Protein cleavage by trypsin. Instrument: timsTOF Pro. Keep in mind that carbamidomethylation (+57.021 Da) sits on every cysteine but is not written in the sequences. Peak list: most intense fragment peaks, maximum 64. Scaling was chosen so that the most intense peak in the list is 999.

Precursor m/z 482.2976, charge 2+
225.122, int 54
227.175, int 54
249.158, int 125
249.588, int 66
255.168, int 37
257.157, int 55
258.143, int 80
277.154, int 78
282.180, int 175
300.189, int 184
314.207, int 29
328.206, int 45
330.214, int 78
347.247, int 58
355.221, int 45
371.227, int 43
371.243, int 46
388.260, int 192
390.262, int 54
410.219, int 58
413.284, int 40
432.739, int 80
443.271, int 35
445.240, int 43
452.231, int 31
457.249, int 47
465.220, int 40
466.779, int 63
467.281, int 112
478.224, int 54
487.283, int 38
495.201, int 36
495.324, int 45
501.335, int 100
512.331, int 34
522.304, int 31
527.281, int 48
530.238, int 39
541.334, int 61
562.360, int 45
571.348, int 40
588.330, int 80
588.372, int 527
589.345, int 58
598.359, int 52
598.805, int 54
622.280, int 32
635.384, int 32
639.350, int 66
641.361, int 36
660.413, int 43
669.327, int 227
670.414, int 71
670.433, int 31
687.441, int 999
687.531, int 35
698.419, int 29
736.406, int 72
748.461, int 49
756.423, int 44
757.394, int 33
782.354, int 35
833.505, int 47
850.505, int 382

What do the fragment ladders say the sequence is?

Given a precursor m/z of 482.2976 and a charge of 2+, the neutral mass equals 962.581 Da.

y-ion series, C-terminus onward, starting at 19.018 (water plus a proton):
y? 388.260: +369.242 = an unread stretch
y? 501.335: +113.075 = L/I
y? 588.372: +87.037 = S
y? 687.441: +99.069 = V
y? 850.505: +163.064 = Y
From the final y ion to the full peptide (MH+): 113.08 = L/I

Putting the steps together: LYVSL[gap 369.242]. This is not a full sequence. Any L could be I.

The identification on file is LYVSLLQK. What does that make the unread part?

369.242: LQK, 369.238 by calculation
Its calculated mass is 962.580 Da, and the precursor gives 962.581.

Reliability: secure
Fragment annotation:
  227.175 int LL
  249.158 a2
  258.143 y2-17
  277.154 b2
  314.207 int SLL
  371.227 y3-17
  388.260 y3
  445.240 b4-18
  501.335 y4
  571.348 y5-17
  588.372 y5
  670.414 y6-17
  687.441 y6
  850.505 y7